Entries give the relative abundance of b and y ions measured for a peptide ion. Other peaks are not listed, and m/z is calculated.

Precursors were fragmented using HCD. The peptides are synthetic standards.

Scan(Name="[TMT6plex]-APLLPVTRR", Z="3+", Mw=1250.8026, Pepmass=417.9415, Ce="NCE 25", peak_list={166.114: (1, "y2++"), 175.119: (26, "y1+"), 301.207: (27, "b1+"), 314.698: (93, "y5++"), 331.220: (2, "y2+"), 371.240: (7, "y6++"), 398.260: (6, "b2+"), 432.268: (12, "y3+"), 476.309: (15, "y8++"), 511.344: (100, "b3+"), 531.336: (10, "y4+"), 539.353: (18, "b8++"), 624.428: (56, "b4+"), 628.389: (56, "y5+"), 741.473: (2, "y6+"), 820.549: (1, "b6+")})

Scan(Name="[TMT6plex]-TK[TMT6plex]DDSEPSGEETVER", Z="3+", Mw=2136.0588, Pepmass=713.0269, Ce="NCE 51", peak_list={175.119: (100, "y1+"), 304.162: (12, "y2+"), 331.218: (16, "b1+"), 344.742: (3, "b2++"), 402.255: (28, "b3++"), 403.230: (8, "y3+"), 459.768: (61, "b4++"), 503.284: (10, "b5++"), 504.278: (23, "y4+"), 567.806: (26, "b6++"), 616.332: (8, "b7++"), 633.320: (13, "y5+"), 659.848: (5, "b8++"), 688.359: (4, "b9++"), 752.880: (2, "b10++"), 803.503: (3, "b3+"), 819.384: (6, "y7+"), 906.416: (10, "y8+"), 918.530: (8, "b4+"), 1003.469: (15, "y9+"), 1132.512: (1, "y10+"), 1134.604: (3, "b6+"), 1219.544: (5, "y11+"), 1334.571: (2, "y12+")})

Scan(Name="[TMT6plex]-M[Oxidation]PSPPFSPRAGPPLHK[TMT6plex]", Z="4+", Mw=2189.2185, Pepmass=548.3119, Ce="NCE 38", peak_list={257.171: (78, "y2++"), 362.239: (2, "y4++"), 376.276: (84, "y1+"), 377.206: (31, "b1+"), 401.250: (1, "y9+++"), 410.766: (4, "y5++"), 439.276: (1, "y6++"), 474.795: (1, "y7++"), 479.284: (7, "y11+++"), 511.635: (9, "y12+++"), 513.335: (73, "y2+"), 543.986: (28, "y13+++"), 561.290: (20, "b3+"), 601.372: (13, "y9++"), 605.347: (1, "y15+++"), 621.829: (1, "b9++"), 626.419: (11, "y3+"), 644.888: (17, "y10++"), 685.858: (100, "b11++"), 718.422: (20, "y11++"), 723.471: (7, "y4+"), 734.384: (4, "b12++"), 766.949: (60, "y12++"), 782.911: (2, "b13++"), 815.475: (17, "y13++"), 820.524: (2, "y5+"), 839.453: (11, "b14++"), 858.991: (2, "y14++"), 877.546: (2, "y6+"), 907.517: (3, "y15++")})

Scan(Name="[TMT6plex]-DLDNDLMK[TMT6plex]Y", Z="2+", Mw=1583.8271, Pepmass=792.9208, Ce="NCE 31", peak_list={345.197: (35, "b1+"), 458.281: (13, "b2+"), 539.339: (27, "y2+"), 573.308: (69, "b3+"), 670.380: (20, "y3+"), 687.351: (12, "b4+"), 702.384: (70, "b8++"), 783.464: (78, "y4+"), 802.378: (100, "b5+"), 898.491: (11, "y5+"), 915.462: (29, "b6+"), 1012.534: (59, "y6+"), 1046.503: (21, "b7+"), 1127.560: (20, "y7+"), 1240.645: (23, "y8+")})

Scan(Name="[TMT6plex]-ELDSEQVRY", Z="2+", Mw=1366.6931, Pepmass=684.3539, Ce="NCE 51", peak_list={182.081: (3, "y1+"), 338.182: (9, "y2+"), 359.213: (65, "b1+"), 437.251: (3, "y3+"), 472.297: (24, "b2+"), 565.309: (5, "y4+"), 587.324: (100, "b3+"), 674.356: (28, "b4+"), 781.384: (6, "y6+"), 803.398: (13, "b5+"), 931.457: (1, "b6+")})

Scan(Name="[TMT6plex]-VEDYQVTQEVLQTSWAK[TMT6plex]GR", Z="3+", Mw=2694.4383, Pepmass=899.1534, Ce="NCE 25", peak_list={573.308: (100, "b3+"), 687.906: (33, "y10++"), 864.430: (67, "b5+"), 866.981: (67, "y13++")})

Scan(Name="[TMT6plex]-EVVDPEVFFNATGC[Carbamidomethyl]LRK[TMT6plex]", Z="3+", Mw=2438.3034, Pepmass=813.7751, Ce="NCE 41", peak_list={323.234: (1, "y3++"), 359.213: (58, "b1+"), 376.276: (24, "y1+"), 431.760: (3, "y5++"), 458.281: (43, "b2+"), 482.284: (1, "y6++"), 517.803: (2, "y7++"), 532.377: (2, "y2+"), 557.350: (18, "b3+"), 574.824: (3, "y8++"), 645.461: (2, "y3+"), 648.358: (5, "y9++"), 672.377: (100, "b4+"), 721.892: (4, "y10++"), 769.429: (3, "b5+"), 771.427: (6, "y11++"), 862.513: (6, "y5+"), 884.474: (22, "y13++"), 898.472: (32, "b6+"), 941.988: (2, "y14++"), 963.561: (7, "y6+"), 991.522: (2, "y15++"), 997.540: (12, "b7+"), 1034.598: (7, "y7+"), 1144.609: (3, "b8+"), 1148.641: (9, "y8+"), 1295.709: (9, "y9+"), 1442.778: (7, "y10+"), 1541.846: (2, "y11+"), 1767.941: (2, "y13+")})

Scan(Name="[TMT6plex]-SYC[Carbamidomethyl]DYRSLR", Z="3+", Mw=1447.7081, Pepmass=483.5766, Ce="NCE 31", peak_list={175.119: (4, "y1+"), 317.202: (2, "b1+"), 347.703: (100, "y5++"), 375.235: (4, "y3+"), 480.266: (3, "b2+"), 537.747: (1, "b6++"), 581.263: (1, "b7++"), 637.805: (2, "b8++"), 640.296: (1, "b3+"), 755.323: (34, "b4+")})